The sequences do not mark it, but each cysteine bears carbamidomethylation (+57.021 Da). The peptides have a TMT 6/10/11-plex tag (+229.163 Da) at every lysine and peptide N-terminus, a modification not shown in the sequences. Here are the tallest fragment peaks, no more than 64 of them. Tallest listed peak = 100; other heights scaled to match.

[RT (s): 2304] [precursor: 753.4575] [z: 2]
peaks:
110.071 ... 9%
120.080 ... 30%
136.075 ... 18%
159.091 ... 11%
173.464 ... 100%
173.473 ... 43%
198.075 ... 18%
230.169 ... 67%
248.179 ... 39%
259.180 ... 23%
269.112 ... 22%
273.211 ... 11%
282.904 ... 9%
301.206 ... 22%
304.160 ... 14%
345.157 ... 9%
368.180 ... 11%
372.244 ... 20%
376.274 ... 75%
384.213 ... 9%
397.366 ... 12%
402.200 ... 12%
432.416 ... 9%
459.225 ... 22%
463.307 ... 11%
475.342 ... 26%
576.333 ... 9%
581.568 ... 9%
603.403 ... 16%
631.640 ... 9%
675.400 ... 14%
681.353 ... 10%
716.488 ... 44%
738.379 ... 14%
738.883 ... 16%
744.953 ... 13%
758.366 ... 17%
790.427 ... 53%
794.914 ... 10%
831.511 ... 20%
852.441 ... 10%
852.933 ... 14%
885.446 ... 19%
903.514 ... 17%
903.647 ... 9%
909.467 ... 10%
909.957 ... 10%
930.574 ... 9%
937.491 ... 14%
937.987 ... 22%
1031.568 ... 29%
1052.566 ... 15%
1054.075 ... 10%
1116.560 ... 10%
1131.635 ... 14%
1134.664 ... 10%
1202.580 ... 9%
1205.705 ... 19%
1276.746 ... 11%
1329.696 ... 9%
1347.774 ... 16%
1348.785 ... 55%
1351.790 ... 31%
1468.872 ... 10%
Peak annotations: y1 = 376.274, whole tag = 230.169, b6 = 790.427, y4 = 716.488, immonium F = 120.080, b8 = 1031.568, y2 = 475.342, b1 = 301.206, y5 = 831.511, b2 = 372.244, y9 = 1205.705, b7 = 903.514, y3 = 603.403, b5 = 675.400, a1 = 273.211, y8 = 1134.664, b4 = 576.333, y6 = 930.574
Call: AAGFVDIQVK (prob. 99%)
Molecular formula: C64[13C]8H118N14[15N]2O18
Calculated monoisotopic mass: 1504.9019 Da
Mass error: -1.0 ppm
Share of listed intensity explained: 38%
Backbone bonds with an ion: 8 of 9
Residues whose order the peaks leave open: G3-F4

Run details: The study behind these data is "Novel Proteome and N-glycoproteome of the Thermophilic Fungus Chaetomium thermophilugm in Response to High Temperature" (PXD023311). organism=Thermochaetoides thermophila. Recorded for this sample: strain: CGMCC 3.17990; material: mycelium; medium: CCM medium; time: 3 days growth; temperature: 30, 50 and 55 °C mixed in one TMT set; fraction: 12. Enzymatic digestion was performed using trypsin. Instrument: Q Exactive Plus; fragmentation: HCD.